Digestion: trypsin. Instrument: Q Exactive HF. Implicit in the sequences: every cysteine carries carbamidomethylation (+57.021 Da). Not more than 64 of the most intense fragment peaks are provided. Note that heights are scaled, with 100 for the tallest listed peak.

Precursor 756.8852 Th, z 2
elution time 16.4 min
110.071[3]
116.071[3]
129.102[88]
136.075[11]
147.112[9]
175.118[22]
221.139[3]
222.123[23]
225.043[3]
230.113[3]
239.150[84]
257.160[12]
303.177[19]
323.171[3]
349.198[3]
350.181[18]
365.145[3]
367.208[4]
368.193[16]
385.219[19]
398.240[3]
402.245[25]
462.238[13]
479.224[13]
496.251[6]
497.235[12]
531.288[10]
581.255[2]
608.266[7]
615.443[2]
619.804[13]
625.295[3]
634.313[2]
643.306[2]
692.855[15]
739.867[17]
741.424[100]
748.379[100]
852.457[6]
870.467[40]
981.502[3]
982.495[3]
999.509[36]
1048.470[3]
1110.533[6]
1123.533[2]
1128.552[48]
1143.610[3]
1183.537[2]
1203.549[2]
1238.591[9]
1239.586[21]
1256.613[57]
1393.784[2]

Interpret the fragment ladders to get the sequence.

Precursor m/z = 756.8852, charge = 2+, neutral mass = 1511.756 Da.

Starting from water plus a proton (19.018), the y series reads from the C-terminus:
y1 175.118: +156.100 = R
y2 303.177: +128.059 = Q
y3 402.245: +99.068 = V
y4 531.288: +129.043 = E
y6 741.424: +210.136 = tentatively L/I + P, order unknown
y7 870.467: +129.043 = E
y8 999.509: +129.042 = E
y9 1128.552: +129.043 = E
y10 1256.613: +128.061 = Q
Remaining mass between the last y ion and MH+: 256.15 = tentatively K + Q, order unknown

b-ion series, N-terminus onward, starting at 1.007 (a proton):
b2 257.160: +256.153 = tentatively K + Q, order unknown
b3 385.219: +128.059 = Q
b5 643.306: +258.087 = a gap consistent with E + E

Reading, N- to C-terminus: <256.153>QEEE<210.136>EVQR (unresolved stretches are given as masses).

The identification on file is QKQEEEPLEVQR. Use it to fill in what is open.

QK accounts for the 256.153 gap (calc. 256.154).
PL accounts for the 210.136 gap (calc. 210.137).
Peptide mass: 1511.758 Da (calculated).

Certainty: near certain
What each peak is:
| m/z | ion |
|---|---|
| 175.118 | y_1 |
| 239.150 | b_2-H2O |
| 257.160 | b_2 |
| 303.177 | y_2 |
| 367.208 | b_3-H2O |
| 368.193 | b_3-NH3 |
| 385.219 | b_3 |
| 402.245 | y_3 |
| 496.251 | b_4-H2O |
| 497.235 | b_4-NH3 |
| 531.288 | y_4 |
| 619.804 | y_10-H2O^2+ |
| 625.295 | b_5-H2O |
| 643.306 | b_5 |
| 692.855 | y_11^2+ |
| 741.424 | y_6 |
| 748.379 | precursor-NH3^2+ |
| 852.457 | y_7-H2O |
| 870.467 | y_7 |
| 981.502 | y_8-H2O |
| 999.509 | y_8 |
| 1110.533 | y_9-H2O |
| 1128.552 | y_9 |
| 1238.591 | y_10-H2O |
| 1239.586 | y_10-NH3 |
| 1256.613 | y_10 |